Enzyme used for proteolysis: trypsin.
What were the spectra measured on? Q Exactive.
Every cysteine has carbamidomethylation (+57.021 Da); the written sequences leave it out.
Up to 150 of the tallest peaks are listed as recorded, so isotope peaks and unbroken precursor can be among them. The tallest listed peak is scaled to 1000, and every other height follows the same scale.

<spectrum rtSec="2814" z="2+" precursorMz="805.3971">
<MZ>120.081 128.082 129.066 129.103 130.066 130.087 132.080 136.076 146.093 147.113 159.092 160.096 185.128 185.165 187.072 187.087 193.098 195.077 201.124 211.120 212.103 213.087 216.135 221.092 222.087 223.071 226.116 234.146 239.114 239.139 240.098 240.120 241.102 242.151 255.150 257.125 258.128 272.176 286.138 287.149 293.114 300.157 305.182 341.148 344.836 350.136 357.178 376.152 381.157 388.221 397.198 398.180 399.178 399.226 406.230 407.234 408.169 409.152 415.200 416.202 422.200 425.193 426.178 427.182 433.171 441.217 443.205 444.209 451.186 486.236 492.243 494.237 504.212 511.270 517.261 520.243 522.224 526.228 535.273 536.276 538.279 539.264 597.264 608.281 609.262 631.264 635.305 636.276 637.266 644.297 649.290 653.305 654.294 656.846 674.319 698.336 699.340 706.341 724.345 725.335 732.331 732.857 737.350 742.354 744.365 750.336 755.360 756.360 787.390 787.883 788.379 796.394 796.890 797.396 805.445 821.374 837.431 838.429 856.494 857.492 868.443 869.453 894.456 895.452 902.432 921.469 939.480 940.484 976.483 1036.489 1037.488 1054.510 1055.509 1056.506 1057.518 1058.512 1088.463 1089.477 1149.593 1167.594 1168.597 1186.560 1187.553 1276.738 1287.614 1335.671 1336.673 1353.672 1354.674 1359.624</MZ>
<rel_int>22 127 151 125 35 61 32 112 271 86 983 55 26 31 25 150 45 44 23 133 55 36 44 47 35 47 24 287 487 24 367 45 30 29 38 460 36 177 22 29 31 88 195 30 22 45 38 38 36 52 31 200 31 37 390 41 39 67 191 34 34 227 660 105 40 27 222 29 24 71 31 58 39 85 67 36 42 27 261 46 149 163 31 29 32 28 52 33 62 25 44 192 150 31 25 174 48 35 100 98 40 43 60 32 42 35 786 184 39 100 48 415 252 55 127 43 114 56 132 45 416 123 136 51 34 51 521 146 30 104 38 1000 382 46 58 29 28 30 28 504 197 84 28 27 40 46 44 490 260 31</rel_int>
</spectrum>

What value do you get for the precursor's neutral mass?
1608.780 Da; that is (m/z − 1.00728) times 2.

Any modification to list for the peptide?
None.

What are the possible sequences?
QQWIDALGYETASK
Estimated probability: 0.99

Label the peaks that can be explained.
| m/z | ion |
|---|---|
| 1054.510 | y10 |
| 159.092 | imm W |
| 755.360 | y7 |
| 426.178 | b3-NH3 |
| 939.480 | y9 |
| 1167.594 | y11 |
| 1353.672 | y12 |
| 239.114 | b2-H2O |
| 257.125 | b2 |
| 868.443 | y8 |
| 796.394 | precursor-H2O^2 |
| 406.230 | y4 |
| 1055.509 | y10 isotope |
| 240.098 | b2-NH3 |
| 234.146 | y2 |
| 535.273 | y5 |
| 1354.674 | y12 isotope |
| 796.890 | precursor-H2O^2 isotope |
| 425.193 | b3-H2O |
| 443.205 | b3 |
| 1168.597 | y11 isotope |
| 305.182 | y3 |
| 653.305 | b5-H2O |
| 415.200 | internal WID |
| 756.360 | y7 isotope |
| 698.336 | y6 |
| 539.264 | b4-NH3 |
| 654.294 | b5-NH3 |
| 538.279 | b4-H2O |
| 940.484 | y9 isotope |
| 894.456 | b8-H2O |
| 129.103 | y1-H2O |
| 869.453 | y8 isotope |
| 837.431 | b7-H2O |
| 136.076 | imm Y |
| 427.182 | b3-NH3 isotope |
| 1036.489 | y10-H2O |
| 724.345 | b6-H2O |
| 300.157 | internal IDA |
| 147.113 | y1 |
| 1186.560 | b10-H2O |
| 486.236 | internal WIDA |
| 517.261 | y5-H2O |
| 130.087 | y1-NH3 |
| 737.350 | y7-H2O |
| 1057.518 | b9-H2O |
| 838.429 | b7-H2O isotope |
| 160.096 | imm W isotope |
| 797.396 | precursor-H2O^2 2nd isotope |
| 388.221 | y4-H2O |
| 895.452 | b8-H2O isotope |
| 921.469 | y9-H2O |
| 699.340 | y6 isotope |
| 221.092 | internal GY |
| 1335.671 | y12-H2O |
| 1056.506 | y10 2nd isotope |
| 536.276 | y5 isotope |
| 193.098 | internal GY-CO |
| 350.136 | internal GYE |
| 240.120 | b2-H2O isotope |
| 1336.673 | y12-H2O isotope |
| 216.135 | y2-H2O |
| 732.857 | y13-NH3^2 |
| 407.234 | y4 isotope |
| 1287.614 | b11-H2O |
| 357.178 | internal DALG |
| 1037.488 | y10-H2O isotope |
| 258.128 | b2 isotope |
| 416.202 | internal WID isotope |
| 742.354 | b6 |
| 293.114 | internal YE |
| 1359.624 | b12-NH3 |
| 241.102 | b2-NH3 isotope |
| 1058.512 | b9-H2O isotope |
| 242.151 | internal ALG |
| 444.209 | b3 isotope |
| 1187.553 | b10-H2O isotope |
| 185.128 | internal AL |
| 187.072 | internal DA |
| 451.186 | internal GYET |